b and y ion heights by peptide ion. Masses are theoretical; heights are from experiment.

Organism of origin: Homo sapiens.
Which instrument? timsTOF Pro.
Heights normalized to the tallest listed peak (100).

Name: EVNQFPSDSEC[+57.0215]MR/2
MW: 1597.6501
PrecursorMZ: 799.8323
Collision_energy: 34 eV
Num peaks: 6
229.118 82 b2
343.161 96 b3
802.373 100 b7
917.400 56 b8
1256.503 81 y10
1370.546 38 y11

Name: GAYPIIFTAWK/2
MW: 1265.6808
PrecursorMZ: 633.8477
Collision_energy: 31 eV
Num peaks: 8
292.129 71 b3
333.192 56 y2
389.182 100 b4
505.277 53 y4
652.345 72 y5
765.429 66 y6
878.513 65 y7
975.566 95 y8

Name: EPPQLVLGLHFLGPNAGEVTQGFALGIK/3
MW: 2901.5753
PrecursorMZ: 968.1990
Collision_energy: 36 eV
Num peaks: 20
430.302 41 y4
501.340 48 y5
517.306 82 y10++
565.298 63 b5
648.408 87 y6
664.366 46 b6
705.429 86 y7
751.404 35 y15++
779.915 94 y16++
833.488 53 y8
834.472 55 b8
842.464 81 b16++
934.536 64 y9
985.031 100 b19++
1035.555 44 b20++
1063.573 43 y21++
1120.115 61 y22++
1162.647 41 y11
1293.689 53 b25++
1338.747 68 y26++

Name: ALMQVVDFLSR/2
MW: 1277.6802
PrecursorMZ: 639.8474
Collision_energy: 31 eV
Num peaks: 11
375.235 19 y3
444.228 22 b4
522.303 41 y4
543.296 32 b5
637.330 62 y5
642.364 14 b6
736.399 100 y6
835.467 89 y7
963.526 18 y8
1094.566 38 y9
1207.650 11 y10

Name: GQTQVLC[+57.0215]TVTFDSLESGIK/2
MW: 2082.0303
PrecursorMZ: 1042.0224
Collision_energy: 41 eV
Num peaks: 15
404.250 62 y4
415.194 38 b4
514.262 76 b5
533.293 56 y5
627.346 90 b6
733.409 35 y7
787.377 30 b7
848.436 100 y8
888.424 43 b8
987.493 84 b9
995.504 68 y9
1096.552 24 y10
1296.668 12 y12
1456.699 9 y13
1569.783 25 y14

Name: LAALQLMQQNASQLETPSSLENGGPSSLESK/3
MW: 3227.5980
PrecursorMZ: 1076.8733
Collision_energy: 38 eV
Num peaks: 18
363.187 32 y3
497.308 100 b5
563.304 19 y5
610.392 25 b6
741.433 10 b7
744.862 35 y15++
747.388 9 y7
795.386 37 y16++
804.410 26 y8
859.908 23 y17++
869.491 16 b8
975.474 25 y10
997.550 20 b9
1104.517 80 y11
1116.535 3 y22++
1269.662 17 b12
1391.665 17 y14
1397.721 13 b13

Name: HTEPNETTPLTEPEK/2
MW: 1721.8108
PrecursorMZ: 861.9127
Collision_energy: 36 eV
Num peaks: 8
368.156 100 b3
373.208 96 y3
603.298 61 y5
708.295 85 b6
813.435 59 y7
914.483 52 y8
1350.617 50 b12
1355.669 40 y12

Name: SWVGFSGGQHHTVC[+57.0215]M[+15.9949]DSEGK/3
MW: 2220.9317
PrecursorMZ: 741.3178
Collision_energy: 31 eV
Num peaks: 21
274.119 100 b2
373.187 38 b3
420.209 33 y4
430.208 58 b4
471.189 59 y8++
521.713 35 y9++
577.277 33 b5
590.768 36 b11++
658.772 65 y11++
664.309 17 b6
751.312 45 y13++
778.352 34 b8
779.822 51 y14++
823.338 35 y15++
842.302 19 y7
896.872 22 y16++
901.872 44 b16++
925.383 93 y17++
941.370 24 y8
974.917 69 y18++
1042.418 22 y9

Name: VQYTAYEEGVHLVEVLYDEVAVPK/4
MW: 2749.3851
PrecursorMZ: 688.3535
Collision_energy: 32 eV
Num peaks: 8
244.166 11 y2
513.340 35 y5
642.382 100 y6
809.891 67 b14++
859.425 76 b15++
920.472 21 y8
948.509 37 y17++
1013.031 33 y18++

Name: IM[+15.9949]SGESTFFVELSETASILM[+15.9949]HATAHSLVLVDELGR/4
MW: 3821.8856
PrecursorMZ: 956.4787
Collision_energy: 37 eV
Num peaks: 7
261.127 88 b2
619.349 90 y11++
869.371 10 b8
996.041 100 y18++
1016.439 57 b9
1075.075 22 y20++
1125.599 54 y21++

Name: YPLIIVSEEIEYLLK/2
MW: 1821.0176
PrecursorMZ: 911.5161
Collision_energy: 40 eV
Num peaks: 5
374.207 86 b3
600.376 100 b5
699.444 59 b6
1123.588 45 y9
1222.656 39 y10

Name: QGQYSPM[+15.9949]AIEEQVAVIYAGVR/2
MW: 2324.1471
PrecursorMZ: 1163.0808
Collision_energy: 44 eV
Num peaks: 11
331.209 100 y3
477.209 49 b4
564.241 35 b5
565.309 69 y5
678.393 63 y6
848.499 9 y8
879.367 47 b8
947.567 62 y9
992.451 50 b9
1333.711 36 y12
1378.594 88 b12

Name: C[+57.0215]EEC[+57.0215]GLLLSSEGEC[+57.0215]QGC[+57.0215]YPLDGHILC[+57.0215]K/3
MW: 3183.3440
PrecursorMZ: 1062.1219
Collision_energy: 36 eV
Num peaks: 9
290.081 100 b2
419.123 45 b3
526.781 83 y9++
749.259 25 b6
862.343 70 b7
975.427 26 b8
1062.459 83 b9
1105.469 37 y19++
1218.553 40 y21++